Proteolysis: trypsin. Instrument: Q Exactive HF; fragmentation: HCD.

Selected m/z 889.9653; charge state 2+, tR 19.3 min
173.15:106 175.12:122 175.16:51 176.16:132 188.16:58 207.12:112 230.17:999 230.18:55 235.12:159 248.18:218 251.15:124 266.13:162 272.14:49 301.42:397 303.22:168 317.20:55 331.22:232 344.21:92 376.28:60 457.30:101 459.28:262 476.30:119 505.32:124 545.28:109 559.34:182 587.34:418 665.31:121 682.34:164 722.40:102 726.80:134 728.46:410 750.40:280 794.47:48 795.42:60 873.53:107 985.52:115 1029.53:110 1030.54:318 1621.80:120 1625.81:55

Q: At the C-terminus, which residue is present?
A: Residue: arginine (R).

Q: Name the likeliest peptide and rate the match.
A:
1. (tmt)-TQQYPHLHQQNR: 0.99

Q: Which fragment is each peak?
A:
175.12	y1
230.17	intact tag
272.14	y2-NH3
303.22	a1
331.22	b1
459.28	b2
545.28	y4
559.34	a3
587.34	b3
665.31	y5-NH3
682.34	y5
722.40	a4
750.40	b4
795.42	y6
1029.53	y8

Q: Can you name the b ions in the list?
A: b1, b2, b3 and b4.

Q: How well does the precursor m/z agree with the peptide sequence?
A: That is an error of -0.8 ppm, since the calculated m/z is 889.9660.